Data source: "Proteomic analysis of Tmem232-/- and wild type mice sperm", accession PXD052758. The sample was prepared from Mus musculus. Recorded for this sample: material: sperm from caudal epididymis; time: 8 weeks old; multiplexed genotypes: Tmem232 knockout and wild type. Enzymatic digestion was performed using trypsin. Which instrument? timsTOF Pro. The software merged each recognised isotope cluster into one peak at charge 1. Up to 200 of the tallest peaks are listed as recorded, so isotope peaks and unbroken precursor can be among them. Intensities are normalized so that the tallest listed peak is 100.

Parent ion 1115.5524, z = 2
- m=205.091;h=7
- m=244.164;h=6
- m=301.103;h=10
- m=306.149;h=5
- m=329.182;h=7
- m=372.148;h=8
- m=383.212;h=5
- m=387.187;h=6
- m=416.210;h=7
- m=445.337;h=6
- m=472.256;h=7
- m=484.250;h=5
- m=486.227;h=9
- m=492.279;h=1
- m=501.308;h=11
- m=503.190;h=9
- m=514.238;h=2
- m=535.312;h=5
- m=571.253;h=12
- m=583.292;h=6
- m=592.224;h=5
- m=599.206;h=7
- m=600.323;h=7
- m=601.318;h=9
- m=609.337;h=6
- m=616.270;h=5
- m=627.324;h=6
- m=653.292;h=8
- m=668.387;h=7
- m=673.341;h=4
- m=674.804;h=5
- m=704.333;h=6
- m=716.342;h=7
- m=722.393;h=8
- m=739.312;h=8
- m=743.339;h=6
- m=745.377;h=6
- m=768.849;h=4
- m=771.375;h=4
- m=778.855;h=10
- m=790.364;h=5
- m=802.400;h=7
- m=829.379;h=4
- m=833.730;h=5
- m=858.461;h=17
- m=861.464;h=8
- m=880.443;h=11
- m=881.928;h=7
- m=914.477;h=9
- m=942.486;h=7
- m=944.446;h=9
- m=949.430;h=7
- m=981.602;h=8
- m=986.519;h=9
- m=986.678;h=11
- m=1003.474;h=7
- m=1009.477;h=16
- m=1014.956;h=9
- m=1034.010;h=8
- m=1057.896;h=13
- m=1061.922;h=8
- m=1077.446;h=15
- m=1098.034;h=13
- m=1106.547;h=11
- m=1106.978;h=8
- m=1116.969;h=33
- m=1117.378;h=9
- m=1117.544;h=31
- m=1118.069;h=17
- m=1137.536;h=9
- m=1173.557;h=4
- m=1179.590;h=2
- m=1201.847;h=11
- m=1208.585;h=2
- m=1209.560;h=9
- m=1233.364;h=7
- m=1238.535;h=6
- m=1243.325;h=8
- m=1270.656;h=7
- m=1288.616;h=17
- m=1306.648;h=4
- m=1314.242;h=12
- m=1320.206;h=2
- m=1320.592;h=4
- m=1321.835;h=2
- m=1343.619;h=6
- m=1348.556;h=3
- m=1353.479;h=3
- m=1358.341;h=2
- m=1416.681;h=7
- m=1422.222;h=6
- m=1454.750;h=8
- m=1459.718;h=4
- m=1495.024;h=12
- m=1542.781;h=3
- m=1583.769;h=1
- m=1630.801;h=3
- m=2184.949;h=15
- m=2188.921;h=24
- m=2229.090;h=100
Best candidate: VIMQQDGGLESDVIDESGIPK (0.90)
Modifications: none; Monoisotopic mass: 2229.0835 Da; Mass error: +3.0 ppm; Bonds covered: 9 of 20; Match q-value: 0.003; Protein: Dynein axonemal heavy chain 7 (Dnah7c, A0A087WR13); Species: Mus musculus; Neutral mass: 2229.090 Da
Marked peaks:
- y2, 244.164
- b4, 472.256
- y5, 501.308
- b5-NH3, 583.292
- b5, 600.323
- y7, 745.377
- b8, 829.379
- y8, 858.461
- a9, 914.477
- b9, 942.486
- y19(2+), 1009.477
- parent-H2O(2+), 1106.547
- y12, 1288.616
- y16, 1630.801